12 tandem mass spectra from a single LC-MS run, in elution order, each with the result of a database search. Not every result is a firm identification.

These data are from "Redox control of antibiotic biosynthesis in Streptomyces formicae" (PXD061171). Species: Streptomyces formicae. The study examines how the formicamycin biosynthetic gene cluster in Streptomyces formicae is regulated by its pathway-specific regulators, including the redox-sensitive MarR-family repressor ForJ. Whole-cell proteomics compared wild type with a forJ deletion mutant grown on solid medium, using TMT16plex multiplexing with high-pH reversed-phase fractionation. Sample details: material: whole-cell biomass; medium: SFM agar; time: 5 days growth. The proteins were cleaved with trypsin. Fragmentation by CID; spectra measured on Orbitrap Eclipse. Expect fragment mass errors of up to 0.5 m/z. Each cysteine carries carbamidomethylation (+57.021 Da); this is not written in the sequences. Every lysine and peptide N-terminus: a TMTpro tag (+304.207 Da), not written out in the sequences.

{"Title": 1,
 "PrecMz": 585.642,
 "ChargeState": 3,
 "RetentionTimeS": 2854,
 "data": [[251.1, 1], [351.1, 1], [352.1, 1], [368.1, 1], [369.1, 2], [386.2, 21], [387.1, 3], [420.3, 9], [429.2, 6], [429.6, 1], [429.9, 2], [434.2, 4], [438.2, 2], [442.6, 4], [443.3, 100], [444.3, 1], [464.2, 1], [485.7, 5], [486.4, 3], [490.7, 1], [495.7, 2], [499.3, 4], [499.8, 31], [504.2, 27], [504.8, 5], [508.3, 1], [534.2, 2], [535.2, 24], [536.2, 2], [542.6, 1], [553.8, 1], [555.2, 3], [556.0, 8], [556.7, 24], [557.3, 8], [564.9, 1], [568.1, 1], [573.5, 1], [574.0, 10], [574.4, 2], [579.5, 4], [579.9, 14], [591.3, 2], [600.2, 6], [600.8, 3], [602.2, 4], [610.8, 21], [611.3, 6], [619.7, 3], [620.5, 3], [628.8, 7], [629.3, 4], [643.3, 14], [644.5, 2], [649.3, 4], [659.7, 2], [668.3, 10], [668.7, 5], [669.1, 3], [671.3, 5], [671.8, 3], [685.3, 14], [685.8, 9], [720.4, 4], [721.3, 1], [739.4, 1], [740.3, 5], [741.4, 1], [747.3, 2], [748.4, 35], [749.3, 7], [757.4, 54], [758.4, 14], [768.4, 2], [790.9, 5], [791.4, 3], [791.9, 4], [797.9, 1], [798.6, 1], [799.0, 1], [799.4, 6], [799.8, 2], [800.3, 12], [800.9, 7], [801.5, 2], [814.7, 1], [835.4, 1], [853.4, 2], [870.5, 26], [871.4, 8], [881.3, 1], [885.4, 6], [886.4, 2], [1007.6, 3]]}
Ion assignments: y3+ +PNR (386.2), y4+ +I (499.3), y6+ +SG (643.3), y7+ +N (757.4), y8+ +I (870.5), y9+ +H (1007.6), y9++ (504.2), y12++ +GGV (610.8), y13++ +N[Deamidated] (668.3), b1+ +D (420.3), b2+ +N[Deamidated] (535.2), b4+ +GG (649.3), b5+ +V (748.4), b6+ +H (885.4), b6++ (443.3), b7++ +I (499.8), b8++ +N (556.7), b10++ +SG (628.8), b11++ +I (685.3), b13++ +PN (790.9), parent-H2O+++ (579.9), y3+ isotope (387.1), b2+ isotope (536.2), y6+ isotope (644.5), b5+ isotope (749.3), y7+ isotope (758.4), y8+ isotope (871.4), b6+ isotope (886.4)
Candidate: DN[Deamidated]GGVHINSGIPNR 90%

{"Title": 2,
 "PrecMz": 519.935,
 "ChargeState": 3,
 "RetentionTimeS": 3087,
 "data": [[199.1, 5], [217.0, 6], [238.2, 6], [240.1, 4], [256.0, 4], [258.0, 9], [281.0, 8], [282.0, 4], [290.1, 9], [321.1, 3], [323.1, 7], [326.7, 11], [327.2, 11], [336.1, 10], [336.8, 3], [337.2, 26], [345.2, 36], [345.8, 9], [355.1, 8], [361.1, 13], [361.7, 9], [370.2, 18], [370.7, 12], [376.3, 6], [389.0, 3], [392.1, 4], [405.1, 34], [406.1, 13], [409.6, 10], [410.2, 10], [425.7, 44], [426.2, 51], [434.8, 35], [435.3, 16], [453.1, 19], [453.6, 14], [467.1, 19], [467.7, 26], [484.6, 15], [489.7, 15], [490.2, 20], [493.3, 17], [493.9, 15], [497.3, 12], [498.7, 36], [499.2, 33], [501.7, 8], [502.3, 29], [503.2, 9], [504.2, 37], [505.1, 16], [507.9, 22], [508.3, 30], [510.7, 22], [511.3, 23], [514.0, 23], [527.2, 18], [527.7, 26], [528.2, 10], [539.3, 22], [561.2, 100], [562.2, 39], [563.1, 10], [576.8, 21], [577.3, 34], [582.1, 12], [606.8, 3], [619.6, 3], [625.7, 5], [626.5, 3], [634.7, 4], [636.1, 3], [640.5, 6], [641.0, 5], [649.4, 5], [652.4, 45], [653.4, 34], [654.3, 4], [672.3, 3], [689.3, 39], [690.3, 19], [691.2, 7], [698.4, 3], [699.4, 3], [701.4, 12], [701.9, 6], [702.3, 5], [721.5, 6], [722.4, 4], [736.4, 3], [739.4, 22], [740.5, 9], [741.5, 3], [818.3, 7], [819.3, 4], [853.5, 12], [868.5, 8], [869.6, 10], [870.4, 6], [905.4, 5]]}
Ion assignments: y2+ +DR (290.1), y3+ +D (405.1), y4+ +V (504.2), y5+ +G (561.2), y5++ (281.0), y6+ +Q (689.3), y6++ (345.2), y7+ +E (818.3), y7++ (409.6), y8+ +S (905.4), y8++ (453.1), b1+ +A (376.3), b2+ +Y (539.3), b3+ +L (652.4), b4+ +S (739.4), b5+ +E (868.5), b5++ (434.8), b6++ +Q (498.7), b7++ +G (527.2), b8++ +V (576.8), y6-NH3+ (672.3), b4-H2O+ (721.5), b5-H2O++ (425.7), a2+ (511.3), y3+ isotope (406.1), y4+ isotope (505.1), y5+ isotope (562.2), y6+ isotope (690.3), b4+ isotope (740.5), y7+ isotope (819.3)
Candidate: AYLSEQGVDDR with an M+1 precursor 99%

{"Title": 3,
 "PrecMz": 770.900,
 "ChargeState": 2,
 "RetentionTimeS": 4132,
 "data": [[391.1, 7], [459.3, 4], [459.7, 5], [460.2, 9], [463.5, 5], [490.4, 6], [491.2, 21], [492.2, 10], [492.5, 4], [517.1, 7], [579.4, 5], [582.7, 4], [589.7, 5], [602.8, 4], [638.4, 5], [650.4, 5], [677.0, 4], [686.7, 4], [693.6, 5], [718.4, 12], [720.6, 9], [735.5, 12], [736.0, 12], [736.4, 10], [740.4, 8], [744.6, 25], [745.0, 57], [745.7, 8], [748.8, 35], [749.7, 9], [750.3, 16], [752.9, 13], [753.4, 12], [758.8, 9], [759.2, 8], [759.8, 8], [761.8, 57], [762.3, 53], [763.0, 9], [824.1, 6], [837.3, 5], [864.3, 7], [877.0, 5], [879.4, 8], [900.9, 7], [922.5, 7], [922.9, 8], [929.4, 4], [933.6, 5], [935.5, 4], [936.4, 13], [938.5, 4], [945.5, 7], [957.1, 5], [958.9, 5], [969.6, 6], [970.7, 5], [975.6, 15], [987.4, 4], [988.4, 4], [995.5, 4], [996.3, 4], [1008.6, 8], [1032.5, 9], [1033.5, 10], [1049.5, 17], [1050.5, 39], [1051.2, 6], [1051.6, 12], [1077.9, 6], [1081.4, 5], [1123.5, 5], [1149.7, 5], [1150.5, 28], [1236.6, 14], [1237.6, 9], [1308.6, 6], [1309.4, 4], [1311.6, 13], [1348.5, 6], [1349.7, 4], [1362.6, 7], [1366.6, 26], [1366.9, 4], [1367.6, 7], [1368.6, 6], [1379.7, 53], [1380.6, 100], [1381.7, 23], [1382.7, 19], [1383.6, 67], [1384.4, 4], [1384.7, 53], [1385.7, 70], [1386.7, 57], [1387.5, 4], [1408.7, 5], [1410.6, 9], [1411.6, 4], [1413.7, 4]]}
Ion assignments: y3+ +SER (391.1), y4+ +V (490.4), y8+ (935.5), y9+ +N (1049.5), b1+ +W (491.2), b5+ (864.3), b6+ +W (1050.5), b7+ +V (1149.7), b8+ +S (1236.6), b6-NH3+ (1033.5), b9-NH3+ (1348.5), a4+ (735.5), b6-H2O+ or y9-NH3+ (1032.5), parent-H2O++ (761.8), parent-NH3++ (762.3), b8+ isotope (1237.6), b9-NH3+ isotope (1349.7)
Candidate: WNGTTWVSER with an M+1 precursor 70% / something unlisted 30%

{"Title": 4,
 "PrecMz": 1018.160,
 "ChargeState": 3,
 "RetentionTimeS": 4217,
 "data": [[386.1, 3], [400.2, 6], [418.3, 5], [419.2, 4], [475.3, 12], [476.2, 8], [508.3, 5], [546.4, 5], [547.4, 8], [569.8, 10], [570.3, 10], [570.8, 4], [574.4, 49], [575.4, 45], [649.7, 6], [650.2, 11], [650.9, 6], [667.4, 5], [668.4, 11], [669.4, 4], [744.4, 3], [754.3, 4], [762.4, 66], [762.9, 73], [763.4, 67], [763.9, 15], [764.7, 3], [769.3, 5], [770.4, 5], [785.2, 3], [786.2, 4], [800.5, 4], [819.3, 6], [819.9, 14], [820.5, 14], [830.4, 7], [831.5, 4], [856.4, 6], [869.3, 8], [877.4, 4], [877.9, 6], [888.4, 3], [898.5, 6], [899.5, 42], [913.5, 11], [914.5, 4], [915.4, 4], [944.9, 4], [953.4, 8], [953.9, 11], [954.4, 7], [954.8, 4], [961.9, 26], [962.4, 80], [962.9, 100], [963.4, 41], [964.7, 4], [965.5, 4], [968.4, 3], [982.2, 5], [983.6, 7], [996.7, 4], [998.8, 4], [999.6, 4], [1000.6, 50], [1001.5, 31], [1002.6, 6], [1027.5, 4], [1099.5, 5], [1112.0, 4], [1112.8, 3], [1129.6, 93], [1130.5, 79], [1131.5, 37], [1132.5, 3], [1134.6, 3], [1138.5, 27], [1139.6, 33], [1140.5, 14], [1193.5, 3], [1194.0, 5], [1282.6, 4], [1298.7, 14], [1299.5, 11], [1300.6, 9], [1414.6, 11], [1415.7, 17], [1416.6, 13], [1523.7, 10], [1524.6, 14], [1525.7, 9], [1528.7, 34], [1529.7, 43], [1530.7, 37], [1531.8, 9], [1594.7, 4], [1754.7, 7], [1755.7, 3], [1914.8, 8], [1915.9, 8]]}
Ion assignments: y2+ +GK (508.3), y3+ +C (668.4), y4+ +T (769.3), y5+ +S (856.4), y6+ +G (913.5), y8+ +PQ (1138.5), y8++ (569.8), y9+ +C (1298.7), y12+ +PGA (1523.7), y12++ (762.4), y13++ +N (819.9), y16++ +PGM (962.4), b3+ +SFQ (667.4), b4+ +Y (830.4), b6+ +GI (1000.6), b7+ +E (1129.6), b10+ +PGM (1414.6), b11+ +N (1528.7), b14++ +PGA (877.4), b6-NH3+ (983.6), y16-NH3++ or y16-H2O++ (953.4), y3+ isotope (669.4), b4+ isotope (831.5), y6+ isotope (914.5), b6+ isotope (1001.5), b7+ isotope (1130.5), y9+ isotope (1299.5)
Candidate: SFQYGIEPGMNPGACPQGSTCGK with an M+1 precursor 90% / SFQYGIEPGMN[Deamidated]PGACPQGSTCGK 5%
Either deamidation, or the instrument picked a heavier isotope.

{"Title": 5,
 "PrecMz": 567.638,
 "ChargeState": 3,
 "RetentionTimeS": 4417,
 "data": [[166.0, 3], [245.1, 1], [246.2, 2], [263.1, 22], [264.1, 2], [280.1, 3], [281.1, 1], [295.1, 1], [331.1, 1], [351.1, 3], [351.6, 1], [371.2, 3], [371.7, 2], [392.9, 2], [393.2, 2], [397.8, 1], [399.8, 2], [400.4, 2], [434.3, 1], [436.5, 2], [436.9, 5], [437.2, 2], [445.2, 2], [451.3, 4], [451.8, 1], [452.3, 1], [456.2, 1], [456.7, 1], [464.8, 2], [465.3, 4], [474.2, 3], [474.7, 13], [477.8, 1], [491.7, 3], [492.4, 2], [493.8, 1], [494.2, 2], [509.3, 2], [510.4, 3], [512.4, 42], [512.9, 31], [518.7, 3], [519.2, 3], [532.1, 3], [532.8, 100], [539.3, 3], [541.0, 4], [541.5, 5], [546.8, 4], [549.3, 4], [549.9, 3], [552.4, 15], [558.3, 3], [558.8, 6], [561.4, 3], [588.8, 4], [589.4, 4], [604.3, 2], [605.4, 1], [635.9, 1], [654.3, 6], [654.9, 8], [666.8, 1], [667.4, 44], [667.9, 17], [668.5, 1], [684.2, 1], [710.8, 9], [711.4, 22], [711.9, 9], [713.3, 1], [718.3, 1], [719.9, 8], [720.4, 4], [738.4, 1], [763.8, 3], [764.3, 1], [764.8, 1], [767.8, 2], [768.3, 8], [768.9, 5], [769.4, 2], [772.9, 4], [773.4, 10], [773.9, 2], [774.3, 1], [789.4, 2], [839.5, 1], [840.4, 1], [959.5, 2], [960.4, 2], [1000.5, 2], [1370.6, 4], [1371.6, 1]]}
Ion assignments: y1+ +F (166.0), y2+ +N (280.1), b3+ +EAV (604.3), b4++ +H (371.2), b9++ (588.8), b10++ +M (654.3), b11++ +I (711.4), b11+++ (474.7), b12++ +N (768.3), b12+++ (512.4), y2-NH3+ (263.1), parent-H2O+++ (561.4)
Candidate: EAVHGLAGHMINF with an M+1 precursor 90%

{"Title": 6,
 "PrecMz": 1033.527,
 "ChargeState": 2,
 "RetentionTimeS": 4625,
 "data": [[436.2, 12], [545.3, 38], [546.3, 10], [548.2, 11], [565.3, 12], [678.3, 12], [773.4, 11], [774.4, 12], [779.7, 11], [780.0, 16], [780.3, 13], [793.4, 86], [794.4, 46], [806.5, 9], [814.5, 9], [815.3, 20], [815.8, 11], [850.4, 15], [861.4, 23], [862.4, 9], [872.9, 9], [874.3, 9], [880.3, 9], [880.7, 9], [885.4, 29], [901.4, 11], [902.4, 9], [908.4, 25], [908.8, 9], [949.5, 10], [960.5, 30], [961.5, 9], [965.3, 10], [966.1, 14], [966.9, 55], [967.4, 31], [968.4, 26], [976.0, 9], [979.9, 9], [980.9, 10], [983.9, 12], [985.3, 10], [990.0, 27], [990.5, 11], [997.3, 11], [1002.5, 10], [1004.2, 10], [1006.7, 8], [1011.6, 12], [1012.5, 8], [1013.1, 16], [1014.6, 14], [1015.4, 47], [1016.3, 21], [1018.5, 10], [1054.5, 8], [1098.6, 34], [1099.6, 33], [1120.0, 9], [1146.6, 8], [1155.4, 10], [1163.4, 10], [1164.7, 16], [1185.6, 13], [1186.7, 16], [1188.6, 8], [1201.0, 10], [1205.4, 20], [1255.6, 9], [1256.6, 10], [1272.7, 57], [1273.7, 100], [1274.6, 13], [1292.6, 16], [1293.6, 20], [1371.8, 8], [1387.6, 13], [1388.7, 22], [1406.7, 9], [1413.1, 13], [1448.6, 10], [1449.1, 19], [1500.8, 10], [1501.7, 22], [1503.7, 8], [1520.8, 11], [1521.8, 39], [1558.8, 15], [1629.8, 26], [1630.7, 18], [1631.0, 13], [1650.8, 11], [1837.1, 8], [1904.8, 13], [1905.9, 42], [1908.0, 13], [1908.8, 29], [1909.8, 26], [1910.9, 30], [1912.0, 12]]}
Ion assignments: y4+ (545.3), y6+ +ID (773.4), y7+ +E (902.4), y9+ +PV (1098.6), y10+ +S (1185.6), y11+ +S (1272.7), y12+ +D (1387.6), y13+ +I (1500.8), y14+ +E (1629.8), b1+ +M (436.2), b2+ +E (565.3), b3+ +I (678.3), b4+ +D (793.4), b5+ +S (880.3), b6+ +S (967.4), b9+ +PVE (1292.6), b11+ +ID (1520.8), y7-NH3+ (885.4), y11-NH3+ (1255.6), b6-H2O+ (949.5), y4+ isotope (546.3), b4+ isotope (794.4), y14+ isotope (1630.7)
Candidate: MEIDSSPVEIDELQR with an M+1 precursor 99%

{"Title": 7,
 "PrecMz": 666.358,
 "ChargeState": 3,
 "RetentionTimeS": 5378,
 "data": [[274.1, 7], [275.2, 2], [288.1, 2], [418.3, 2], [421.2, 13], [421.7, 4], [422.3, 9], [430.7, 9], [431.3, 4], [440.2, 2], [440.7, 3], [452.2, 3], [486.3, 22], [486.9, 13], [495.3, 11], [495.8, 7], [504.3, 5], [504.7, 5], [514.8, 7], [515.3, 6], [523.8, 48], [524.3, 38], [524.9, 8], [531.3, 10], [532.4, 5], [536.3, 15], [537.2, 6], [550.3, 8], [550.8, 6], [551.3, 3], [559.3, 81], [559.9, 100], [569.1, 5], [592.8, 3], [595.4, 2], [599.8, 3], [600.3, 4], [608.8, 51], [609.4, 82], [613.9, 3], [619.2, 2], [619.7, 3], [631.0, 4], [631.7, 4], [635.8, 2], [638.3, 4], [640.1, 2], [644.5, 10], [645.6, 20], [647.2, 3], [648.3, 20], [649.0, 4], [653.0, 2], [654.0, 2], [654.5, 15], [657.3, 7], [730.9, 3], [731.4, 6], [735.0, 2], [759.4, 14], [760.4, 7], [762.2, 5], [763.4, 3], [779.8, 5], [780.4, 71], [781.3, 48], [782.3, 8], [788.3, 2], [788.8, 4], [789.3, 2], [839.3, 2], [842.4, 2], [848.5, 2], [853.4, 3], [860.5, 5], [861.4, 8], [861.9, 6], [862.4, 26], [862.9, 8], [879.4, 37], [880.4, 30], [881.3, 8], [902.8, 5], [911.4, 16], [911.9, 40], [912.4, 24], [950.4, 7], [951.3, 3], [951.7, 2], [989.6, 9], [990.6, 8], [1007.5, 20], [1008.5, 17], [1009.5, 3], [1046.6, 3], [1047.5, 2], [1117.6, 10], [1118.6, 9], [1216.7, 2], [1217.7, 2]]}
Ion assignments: y2+ +VR (274.1), y3+ +F (421.2), y4+ +D (536.3), y6+ +DE (780.4), y7+ +V (879.4), y7++ (440.2), y8+ +A (950.4), y9+ +G (1007.5), y9++ (504.3), b1+ +L (418.3), b2+ +I (531.3), b3+ +L (644.5), b4+ +D (759.4), b5+ +T (860.5), b5++ (430.7), b6+ +E (989.6), b7+ +G (1046.6), b7++ (523.8), b8+ +A (1117.6), b8++ (559.3), b9+ +V (1216.7), b9++ (608.8), b11++ +DE (730.9), b14++ +DFV (911.9), y5-NH3+ (648.3), b8-H2O++ (550.3), y9-H2O++ or b6++ (495.3), y7-NH3+ or b13++ (862.4), y4+ isotope (537.2), b4+ isotope (760.4), y8+ isotope (951.3), b7+ isotope (1047.5), b8+ isotope (1118.6), b9+ isotope (1217.7)
Candidate: LILDTEGAVDEDFVR with an M+1 precursor 99%

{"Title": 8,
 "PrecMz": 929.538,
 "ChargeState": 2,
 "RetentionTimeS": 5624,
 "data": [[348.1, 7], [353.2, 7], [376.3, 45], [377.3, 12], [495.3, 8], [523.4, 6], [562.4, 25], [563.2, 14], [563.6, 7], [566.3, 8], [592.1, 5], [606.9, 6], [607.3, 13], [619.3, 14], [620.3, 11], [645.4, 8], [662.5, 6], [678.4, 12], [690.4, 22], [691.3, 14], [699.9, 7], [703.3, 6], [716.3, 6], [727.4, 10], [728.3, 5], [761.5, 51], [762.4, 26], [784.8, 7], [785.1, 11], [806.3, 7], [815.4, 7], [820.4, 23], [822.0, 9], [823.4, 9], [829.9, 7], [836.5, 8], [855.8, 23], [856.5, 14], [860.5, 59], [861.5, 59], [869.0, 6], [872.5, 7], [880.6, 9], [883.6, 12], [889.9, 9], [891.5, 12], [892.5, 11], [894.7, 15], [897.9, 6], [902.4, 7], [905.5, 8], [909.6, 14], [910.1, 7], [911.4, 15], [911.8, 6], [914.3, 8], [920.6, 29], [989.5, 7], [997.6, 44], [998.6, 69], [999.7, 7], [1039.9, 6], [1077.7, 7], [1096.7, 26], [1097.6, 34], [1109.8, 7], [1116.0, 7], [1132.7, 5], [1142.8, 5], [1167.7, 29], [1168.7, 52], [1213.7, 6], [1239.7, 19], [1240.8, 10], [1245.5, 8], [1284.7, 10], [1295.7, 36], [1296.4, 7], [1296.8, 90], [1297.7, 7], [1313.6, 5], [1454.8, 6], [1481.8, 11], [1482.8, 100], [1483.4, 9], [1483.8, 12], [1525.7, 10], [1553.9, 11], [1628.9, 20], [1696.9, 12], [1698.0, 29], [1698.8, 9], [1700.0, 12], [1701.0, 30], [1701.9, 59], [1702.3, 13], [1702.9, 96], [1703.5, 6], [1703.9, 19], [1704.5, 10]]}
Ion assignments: y7+ (645.4), y8+ +A (716.3), y11+ +APL (997.6), y12+ +V (1096.7), y13+ +A (1167.7), y15+ +GA (1295.7), y16+ +W (1481.8), b1+ +A (376.3), b2+ +W (562.4), b3+ +G (619.3), b4+ +A (690.4), b5+ +A (761.5), b6+ +V (860.5), a4+ (662.5), b1+ isotope (377.3), b5+ isotope (762.4)
Candidate: AWGAAVAPLAAAVAASR with an M+1 precursor 99%

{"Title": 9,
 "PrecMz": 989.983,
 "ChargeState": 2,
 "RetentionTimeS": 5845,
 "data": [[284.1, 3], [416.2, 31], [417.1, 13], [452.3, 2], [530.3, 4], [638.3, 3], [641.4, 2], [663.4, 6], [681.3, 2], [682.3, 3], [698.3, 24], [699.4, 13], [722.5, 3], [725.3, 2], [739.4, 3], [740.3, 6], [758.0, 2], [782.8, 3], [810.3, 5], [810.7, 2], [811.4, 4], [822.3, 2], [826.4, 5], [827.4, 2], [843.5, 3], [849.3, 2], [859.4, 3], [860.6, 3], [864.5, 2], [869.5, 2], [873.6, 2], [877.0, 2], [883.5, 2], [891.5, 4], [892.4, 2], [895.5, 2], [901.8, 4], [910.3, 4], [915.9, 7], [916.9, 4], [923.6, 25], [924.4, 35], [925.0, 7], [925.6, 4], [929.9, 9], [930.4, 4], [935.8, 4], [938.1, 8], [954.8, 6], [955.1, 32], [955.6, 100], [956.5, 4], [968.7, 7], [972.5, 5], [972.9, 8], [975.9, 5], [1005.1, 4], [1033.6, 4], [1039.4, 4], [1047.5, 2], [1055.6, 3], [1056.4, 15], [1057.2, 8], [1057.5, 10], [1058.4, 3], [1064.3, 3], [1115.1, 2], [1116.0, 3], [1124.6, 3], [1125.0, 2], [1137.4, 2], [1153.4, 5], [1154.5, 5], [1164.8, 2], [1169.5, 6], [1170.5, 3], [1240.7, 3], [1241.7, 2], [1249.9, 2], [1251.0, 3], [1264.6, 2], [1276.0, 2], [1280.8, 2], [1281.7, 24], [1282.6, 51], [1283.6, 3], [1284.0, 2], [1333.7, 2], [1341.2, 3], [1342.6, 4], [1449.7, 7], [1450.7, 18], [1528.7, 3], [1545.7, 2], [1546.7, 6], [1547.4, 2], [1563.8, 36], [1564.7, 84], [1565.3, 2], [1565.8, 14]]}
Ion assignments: y3+ +PWN (416.2), y4+ +N (530.3), y6+ +PA (698.3), y7+ +Q (826.4), y9+ +N[Deamidated]D (1056.4), y10+ +I (1169.5), b1+ +F (452.3), b2+ +W (638.3), b3+ +T (739.4), b4+ +A (810.3), b5+ +I (923.6), b8+ +N[Deamidated]DQ (1281.7), b10+ +PA (1449.7), b11+ +N (1563.8), y6-NH3+ (681.3), y9-NH3+ (1039.4), b8-NH3+ (1264.6), b11-H2O+ (1545.7), b11-NH3+ (1546.7), y6+ isotope (699.4), y7+ isotope (827.4), y9+ isotope (1057.2), y10+ isotope (1170.5)
Candidate: FWTAIN[Deamidated]DQPANPWN 90%

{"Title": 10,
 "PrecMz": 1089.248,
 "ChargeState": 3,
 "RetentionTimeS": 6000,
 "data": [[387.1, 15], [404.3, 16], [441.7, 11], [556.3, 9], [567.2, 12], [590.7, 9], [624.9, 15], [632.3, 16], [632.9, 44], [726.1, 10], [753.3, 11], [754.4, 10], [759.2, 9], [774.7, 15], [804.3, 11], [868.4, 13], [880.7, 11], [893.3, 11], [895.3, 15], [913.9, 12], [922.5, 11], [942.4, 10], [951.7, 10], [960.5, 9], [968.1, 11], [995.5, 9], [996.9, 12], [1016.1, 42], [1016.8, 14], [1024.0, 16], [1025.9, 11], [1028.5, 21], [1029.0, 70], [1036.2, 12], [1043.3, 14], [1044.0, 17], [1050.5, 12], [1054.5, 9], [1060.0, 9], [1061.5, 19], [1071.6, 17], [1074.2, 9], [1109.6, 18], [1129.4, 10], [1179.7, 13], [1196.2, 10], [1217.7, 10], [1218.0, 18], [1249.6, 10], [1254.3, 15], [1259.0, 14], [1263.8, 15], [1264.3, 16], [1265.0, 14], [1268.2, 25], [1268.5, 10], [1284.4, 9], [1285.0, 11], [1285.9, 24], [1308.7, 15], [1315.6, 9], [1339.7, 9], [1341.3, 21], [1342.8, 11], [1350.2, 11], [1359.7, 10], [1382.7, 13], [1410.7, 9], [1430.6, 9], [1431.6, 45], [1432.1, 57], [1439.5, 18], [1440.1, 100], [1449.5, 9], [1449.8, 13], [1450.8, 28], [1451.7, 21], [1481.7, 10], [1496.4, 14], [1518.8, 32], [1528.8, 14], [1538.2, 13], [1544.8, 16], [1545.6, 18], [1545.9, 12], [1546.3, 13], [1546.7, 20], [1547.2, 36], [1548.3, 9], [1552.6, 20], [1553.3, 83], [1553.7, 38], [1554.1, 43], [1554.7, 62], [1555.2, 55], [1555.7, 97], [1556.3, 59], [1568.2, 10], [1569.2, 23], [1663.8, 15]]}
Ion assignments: y3+ +LVR (387.1), y8+ (1263.8), y8++ (632.9), y10+ +AD (1449.8), y13++ +YNV (913.9), y15++ +CV (1043.3), y20++ (1285.0), b1+ +V (404.3), b4+ +YEG (753.3), b6+ +NQ (995.5), b8+ +IA (1179.7), b9+ +C (1339.7), b20++ (1439.5), b22++ +LV (1545.6)
Candidate: VYEGNQIACVYNVADKVTEDLVR with an M+2 precursor 70% / VYEGNQIACVYN[Deamidated]VADKVTEDLVR with an M+1 precursor 15% / something unlisted 15%
Either deamidation, or the instrument picked a heavier isotope.

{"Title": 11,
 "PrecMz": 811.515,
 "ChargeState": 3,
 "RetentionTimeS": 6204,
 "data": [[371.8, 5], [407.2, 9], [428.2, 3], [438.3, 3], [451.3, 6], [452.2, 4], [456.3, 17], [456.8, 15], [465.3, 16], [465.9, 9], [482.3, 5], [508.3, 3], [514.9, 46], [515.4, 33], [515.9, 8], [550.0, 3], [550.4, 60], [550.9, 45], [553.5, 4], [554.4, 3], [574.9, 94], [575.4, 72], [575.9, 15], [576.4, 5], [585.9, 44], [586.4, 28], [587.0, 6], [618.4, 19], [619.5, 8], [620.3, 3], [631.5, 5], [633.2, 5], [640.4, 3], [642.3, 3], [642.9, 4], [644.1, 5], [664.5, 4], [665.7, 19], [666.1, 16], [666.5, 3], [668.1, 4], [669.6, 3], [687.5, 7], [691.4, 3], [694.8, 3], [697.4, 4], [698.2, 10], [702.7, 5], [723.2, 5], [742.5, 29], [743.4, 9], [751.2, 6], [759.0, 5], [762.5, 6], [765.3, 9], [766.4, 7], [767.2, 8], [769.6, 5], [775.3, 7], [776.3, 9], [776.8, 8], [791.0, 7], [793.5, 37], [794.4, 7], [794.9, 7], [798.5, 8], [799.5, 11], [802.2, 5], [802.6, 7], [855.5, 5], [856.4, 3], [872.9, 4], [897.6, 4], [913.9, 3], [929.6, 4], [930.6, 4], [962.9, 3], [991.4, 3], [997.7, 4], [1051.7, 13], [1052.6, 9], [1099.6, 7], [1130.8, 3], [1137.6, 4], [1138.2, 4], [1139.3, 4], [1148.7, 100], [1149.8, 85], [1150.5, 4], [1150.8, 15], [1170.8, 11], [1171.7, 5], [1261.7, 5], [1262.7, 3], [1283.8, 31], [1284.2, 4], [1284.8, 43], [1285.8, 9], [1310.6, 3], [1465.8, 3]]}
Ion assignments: y1+ +K (451.3), y4+ +PGH (742.5), y5+ +L (855.5), y7+ +PV (1051.7), y8+ +P (1148.7), y8++ (574.9), y9+ +L (1261.7), y9++ (631.5), b3+ +SLI (618.4), b6+ +PTL (929.6), b6++ (465.3), b7++ +V (514.9), b8+ +A (1099.6), b8++ (550.4), b9+ +A (1170.8), b9++ (585.9), b10+ +L (1283.8), b5-H2O+ (798.5), b5-NH3+ or y13-H2O++ (799.5), b3+ isotope (619.5), y4+ isotope (743.4), y5+ isotope (856.4), y7+ isotope (1052.6), y8+ isotope (1149.8), b9+ isotope (1171.7), y9+ isotope (1262.7)
Candidate: SLIPTLVAALPPVLPGHK with an M+1 precursor 99%

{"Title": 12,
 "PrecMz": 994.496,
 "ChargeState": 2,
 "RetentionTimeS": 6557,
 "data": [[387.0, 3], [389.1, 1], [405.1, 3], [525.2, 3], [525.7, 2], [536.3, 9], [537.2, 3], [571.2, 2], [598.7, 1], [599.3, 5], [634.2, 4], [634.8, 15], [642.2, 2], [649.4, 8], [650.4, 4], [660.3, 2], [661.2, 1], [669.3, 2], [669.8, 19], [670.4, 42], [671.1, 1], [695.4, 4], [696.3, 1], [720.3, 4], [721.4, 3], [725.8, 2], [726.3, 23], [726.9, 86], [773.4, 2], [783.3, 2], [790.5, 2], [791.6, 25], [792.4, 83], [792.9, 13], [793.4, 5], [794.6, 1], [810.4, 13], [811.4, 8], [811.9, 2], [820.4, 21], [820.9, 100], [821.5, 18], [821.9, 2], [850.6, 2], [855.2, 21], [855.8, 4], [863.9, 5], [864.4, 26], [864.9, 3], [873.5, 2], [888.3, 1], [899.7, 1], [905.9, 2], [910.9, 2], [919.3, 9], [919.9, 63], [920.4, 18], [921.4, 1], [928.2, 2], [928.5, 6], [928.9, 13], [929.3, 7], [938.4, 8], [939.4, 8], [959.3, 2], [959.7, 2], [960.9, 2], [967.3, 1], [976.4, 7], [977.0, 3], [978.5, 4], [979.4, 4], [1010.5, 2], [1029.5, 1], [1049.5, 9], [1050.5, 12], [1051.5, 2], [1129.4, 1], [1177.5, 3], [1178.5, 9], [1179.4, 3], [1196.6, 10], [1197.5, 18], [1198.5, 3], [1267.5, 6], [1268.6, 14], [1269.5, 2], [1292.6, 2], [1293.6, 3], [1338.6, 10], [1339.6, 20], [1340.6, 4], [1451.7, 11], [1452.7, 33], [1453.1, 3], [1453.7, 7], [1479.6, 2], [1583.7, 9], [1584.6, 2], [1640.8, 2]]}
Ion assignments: y4+ (405.1), y5+ +M (536.3), y6+ +L (649.4), y7+ +A (720.3), y9+ +FA (938.4), y12+ +PAA (1177.5), b4+ (695.4), b5+ +D (810.4), b7+ +PA (978.5), b8+ +A (1049.5), b9+ +F (1196.6), b10+ +A (1267.5), b11+ +A (1338.6), b12+ +L (1451.7), y9-H2O+ (920.4), b5-H2O+ (792.4), b9-H2O+ (1178.5), y5+ isotope (537.2), y6+ isotope (650.4), b4+ isotope (696.3), b5+ isotope (811.4), y9-H2O+ isotope (921.4), b9-H2O+ isotope (1179.4)
Candidate: GFDADPAAFAALMGSEL with an M+1 precursor 99%